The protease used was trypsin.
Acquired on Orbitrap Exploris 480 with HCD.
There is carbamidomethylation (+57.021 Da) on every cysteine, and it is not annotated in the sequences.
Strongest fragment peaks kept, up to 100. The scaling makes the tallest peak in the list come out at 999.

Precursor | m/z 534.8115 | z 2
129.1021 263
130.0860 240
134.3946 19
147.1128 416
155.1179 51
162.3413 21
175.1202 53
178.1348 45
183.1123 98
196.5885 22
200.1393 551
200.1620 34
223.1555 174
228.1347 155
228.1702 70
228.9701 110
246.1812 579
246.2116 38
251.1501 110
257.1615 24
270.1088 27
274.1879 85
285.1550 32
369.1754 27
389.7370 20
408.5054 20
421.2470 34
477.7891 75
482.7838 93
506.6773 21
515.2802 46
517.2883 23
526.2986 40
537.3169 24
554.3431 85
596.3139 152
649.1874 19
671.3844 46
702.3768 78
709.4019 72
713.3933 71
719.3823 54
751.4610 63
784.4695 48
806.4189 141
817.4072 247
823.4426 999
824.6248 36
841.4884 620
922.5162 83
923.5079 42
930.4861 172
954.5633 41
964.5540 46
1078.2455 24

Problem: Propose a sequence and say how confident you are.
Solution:
1. NLGLRPGDVK, probability 99%

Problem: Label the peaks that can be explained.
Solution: y1 +K = 147.1128, y2 +V = 246.1812, y5 +PGD = 515.2802, y6 +R = 671.3844, y7 +L = 784.4695, y8 +G = 841.4884, y8²⁺ = 421.2470, y9 +L = 954.5633, y9²⁺ = 477.7891, b2 +NL = 228.1347, b3 +G = 285.1550, b5 +LR = 554.3431, b8 +PGD = 823.4426, b9 +V = 922.5162, y1-H2O = 129.1021, y1-NH3 = 130.0860, y2-H2O = 228.1702, b5-NH3 = 537.3169, b8-NH3 = 806.4189, a2 = 200.1393, a3 = 257.1615, parent-NH3²⁺ = 526.2986, internal-PGD = 270.1088, internal-PGDV = 369.1754